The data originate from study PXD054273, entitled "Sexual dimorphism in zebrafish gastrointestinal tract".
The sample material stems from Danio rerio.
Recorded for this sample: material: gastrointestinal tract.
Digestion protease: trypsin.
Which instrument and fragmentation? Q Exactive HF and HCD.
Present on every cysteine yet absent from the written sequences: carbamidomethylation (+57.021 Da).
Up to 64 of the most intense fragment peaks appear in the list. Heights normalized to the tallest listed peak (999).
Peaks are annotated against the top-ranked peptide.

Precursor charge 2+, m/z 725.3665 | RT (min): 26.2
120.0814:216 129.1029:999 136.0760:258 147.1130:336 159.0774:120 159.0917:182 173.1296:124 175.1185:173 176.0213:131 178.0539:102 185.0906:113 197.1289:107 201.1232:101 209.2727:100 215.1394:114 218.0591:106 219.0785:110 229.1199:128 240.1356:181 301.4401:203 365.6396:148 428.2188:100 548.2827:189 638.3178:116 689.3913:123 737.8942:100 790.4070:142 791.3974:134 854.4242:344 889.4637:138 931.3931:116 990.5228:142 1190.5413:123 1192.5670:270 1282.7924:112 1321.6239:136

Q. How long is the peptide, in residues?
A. 13 residues.

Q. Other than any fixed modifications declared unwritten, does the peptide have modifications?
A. No reportable modification.

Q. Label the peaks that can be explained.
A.
- 147.1130: y1 +K
- 548.2827: y5
- 790.4070: y7 +EL
- 889.4637: y8 +V
- 990.5228: y9 +T
- 1192.5670: y11 +SD
- 1321.6239: y12 +E
- 1190.5413: b11
- 129.1029: y1-H2O
- 240.1356: b2-H2O

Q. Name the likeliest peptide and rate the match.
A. {"KESDTVELCGALK": 0.99}

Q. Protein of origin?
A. Glycerol-3-phosphate dehydrogenase [NAD(+)] (gpd1c, Q7T3H5), residues 192 to 204.

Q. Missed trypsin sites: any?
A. 1 skipped, after K1.